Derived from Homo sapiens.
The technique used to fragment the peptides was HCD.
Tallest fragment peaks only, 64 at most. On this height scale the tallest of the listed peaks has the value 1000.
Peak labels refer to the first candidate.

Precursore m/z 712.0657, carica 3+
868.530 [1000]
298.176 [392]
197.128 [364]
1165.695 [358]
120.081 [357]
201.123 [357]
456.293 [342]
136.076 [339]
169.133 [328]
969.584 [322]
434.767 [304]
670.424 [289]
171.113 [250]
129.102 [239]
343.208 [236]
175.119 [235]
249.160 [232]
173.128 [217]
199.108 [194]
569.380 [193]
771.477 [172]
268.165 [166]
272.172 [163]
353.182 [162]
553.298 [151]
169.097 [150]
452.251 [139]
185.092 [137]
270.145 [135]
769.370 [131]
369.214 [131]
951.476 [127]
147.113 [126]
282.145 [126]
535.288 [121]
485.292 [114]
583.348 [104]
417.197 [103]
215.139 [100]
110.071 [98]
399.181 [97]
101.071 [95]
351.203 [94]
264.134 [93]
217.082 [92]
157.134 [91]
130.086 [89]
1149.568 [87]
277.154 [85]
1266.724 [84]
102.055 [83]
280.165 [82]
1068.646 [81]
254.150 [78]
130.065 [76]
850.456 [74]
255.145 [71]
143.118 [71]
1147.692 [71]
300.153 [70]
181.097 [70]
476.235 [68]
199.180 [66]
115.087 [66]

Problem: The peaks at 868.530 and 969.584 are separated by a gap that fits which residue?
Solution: The distance between the peaks is 101.054, which fits the residue mass of threonine (T), 101.048.

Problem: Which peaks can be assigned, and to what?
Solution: 175.119 -> y1; 272.172 -> y2; 343.208 -> y3; 456.293 -> y4; 569.380 -> y5; 670.424 -> y6; 771.477 -> y7; 868.530 -> y8; 434.767 -> y8++; 969.584 -> y9; 485.292 -> y9++; 1068.646 -> y10; 1165.695 -> y11; 583.348 -> y11++; 1266.724 -> y12; 201.123 -> b2; 417.197 -> b4; 769.370 -> b8; 255.145 -> y2-NH3; 1147.692 -> y11-H2O; 270.145 -> b3-H2O; 399.181 -> b4-H2O; 951.476 -> b10-H2O; 173.128 -> a2; 143.118 -> internal AV-CO; 169.097 -> internal PA; 169.133 -> internal PV-CO; 171.113 -> internal AV; 181.097 -> internal TP-H2O; 185.092 -> internal PS; 197.128 -> internal PV; 199.108 -> internal TP; 215.139 -> internal TL; 217.082 -> internal SE; 264.134 -> internal PSP-H2O; 268.165 -> internal PAV; 280.165 -> internal VTP-H2O; 282.145 -> internal PSP; 298.176 -> internal VTP; 353.182 -> internal PSPA; 369.214 -> internal PAVT; 452.251 -> internal PSPAV; 553.298 -> internal PSPAVT; 102.055 -> imm. E

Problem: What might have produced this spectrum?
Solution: LSSEPSPAVTPVTPTTLIAPR 99%